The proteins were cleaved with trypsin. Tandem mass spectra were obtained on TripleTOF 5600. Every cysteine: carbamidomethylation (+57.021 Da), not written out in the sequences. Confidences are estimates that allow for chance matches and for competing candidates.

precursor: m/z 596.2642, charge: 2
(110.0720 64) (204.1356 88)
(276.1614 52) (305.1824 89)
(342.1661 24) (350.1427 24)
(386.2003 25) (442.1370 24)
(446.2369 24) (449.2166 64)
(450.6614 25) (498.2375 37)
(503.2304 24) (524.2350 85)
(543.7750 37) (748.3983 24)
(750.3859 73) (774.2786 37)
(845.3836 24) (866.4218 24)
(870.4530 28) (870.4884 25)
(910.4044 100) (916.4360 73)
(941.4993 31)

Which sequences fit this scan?
SGHCTACLTGK [99%]

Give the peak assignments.
110.07 -> imm. H | 204.14 -> y2 | 305.18 -> y3 | 524.24 -> y9++ | 750.39 -> y7 | 774.28 -> b7 | 910.40 -> y8